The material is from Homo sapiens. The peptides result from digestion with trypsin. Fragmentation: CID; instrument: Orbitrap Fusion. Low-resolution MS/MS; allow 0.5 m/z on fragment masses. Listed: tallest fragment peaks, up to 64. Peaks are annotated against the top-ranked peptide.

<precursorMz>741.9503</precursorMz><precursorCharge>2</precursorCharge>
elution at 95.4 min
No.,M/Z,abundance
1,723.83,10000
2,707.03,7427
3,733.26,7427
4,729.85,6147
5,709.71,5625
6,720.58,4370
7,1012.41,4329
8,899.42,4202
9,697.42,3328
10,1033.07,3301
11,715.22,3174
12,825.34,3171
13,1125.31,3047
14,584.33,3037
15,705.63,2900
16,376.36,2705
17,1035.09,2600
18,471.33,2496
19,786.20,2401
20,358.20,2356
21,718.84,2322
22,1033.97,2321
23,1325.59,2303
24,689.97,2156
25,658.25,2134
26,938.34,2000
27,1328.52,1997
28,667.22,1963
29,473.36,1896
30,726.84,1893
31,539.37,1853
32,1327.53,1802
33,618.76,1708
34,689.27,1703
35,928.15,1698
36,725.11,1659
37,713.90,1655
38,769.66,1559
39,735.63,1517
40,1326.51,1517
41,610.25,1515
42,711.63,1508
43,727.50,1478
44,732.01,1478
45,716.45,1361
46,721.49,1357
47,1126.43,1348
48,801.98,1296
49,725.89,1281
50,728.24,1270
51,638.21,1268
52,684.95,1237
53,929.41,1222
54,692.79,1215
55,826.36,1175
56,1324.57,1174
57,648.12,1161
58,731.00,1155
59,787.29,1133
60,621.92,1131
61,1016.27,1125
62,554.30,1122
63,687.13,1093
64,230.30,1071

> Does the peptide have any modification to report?
Yes, namely a TMT 6/10/11-plex tag on the N-terminus.

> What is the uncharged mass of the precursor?
Using (m/z − 1.00728) × 2, the mass is 1481.886 Da.

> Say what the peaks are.
658.25: y5+ | 786.20: y6+ | 899.42: y7+ | 1012.41: y8+ | 1125.31: y9+ | 358.20: b1+ | 471.33: b2+ | 584.33: b3+ | 697.42: b4+ | 825.34: b5+ | 938.34: b6+ | 733.26: parent-H2O++ | 787.29: y6+ M+1 | 826.36: b5+ M+1 | 1126.43: y9+ M+1

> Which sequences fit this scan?
[TMT6plex]-QLLLQLNQQR
Confidence: 0.99

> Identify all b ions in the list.
b1, b2, b3, b4, b5 and b6.

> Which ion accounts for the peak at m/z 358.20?
At m/z 358.20 the ion is b1+, which denotes the first residue (Q), charge 1+.

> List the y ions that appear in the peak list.
y5, y6, y7, y8 and y9.